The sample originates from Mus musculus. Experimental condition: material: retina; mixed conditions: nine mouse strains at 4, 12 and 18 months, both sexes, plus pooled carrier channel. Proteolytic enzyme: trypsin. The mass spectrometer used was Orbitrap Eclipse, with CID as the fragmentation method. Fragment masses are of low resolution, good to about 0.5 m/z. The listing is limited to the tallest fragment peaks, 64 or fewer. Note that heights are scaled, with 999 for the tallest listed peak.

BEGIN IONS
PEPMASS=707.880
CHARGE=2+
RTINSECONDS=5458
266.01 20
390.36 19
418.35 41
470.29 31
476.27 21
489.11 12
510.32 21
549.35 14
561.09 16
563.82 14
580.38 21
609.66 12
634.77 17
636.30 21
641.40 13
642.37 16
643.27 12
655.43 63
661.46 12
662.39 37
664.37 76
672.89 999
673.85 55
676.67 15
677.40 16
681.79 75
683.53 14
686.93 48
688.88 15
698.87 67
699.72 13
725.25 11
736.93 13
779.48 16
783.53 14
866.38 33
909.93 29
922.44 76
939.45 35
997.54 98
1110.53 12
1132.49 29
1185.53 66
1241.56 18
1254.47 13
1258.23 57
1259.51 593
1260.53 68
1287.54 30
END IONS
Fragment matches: 418.35 is b1 | 470.29 is b5 2+ | 476.27 is y4 | 636.30 is b3 | 655.43 is b8 2+ | 698.87 is precursor-H2O 2+ | 866.38 is y7 | 922.44 is b5-NH3 | 939.45 is b5 | 997.54 is y8 | 1132.49 is b7-NH3
Leading candidate: [TMTpro]-LMSFRPIC[Carbamidomethyl]S [0.99]
Modifications: a TMTpro tag on the N-terminus and carbamidomethylation on C8 | Formula: C56[13C]7H104N14[15N]2O16S2 | Share of listed intensity explained: 17% | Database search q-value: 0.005 | Protein: Beta-crystallin A1 (Cryba1, P02525) | Species: Mus musculus | Precursor neutral mass: 1413.745 Da | Peptide ends: one end was not made by the enzyme | Residues the ladder does not order: F4-R5, P6-C8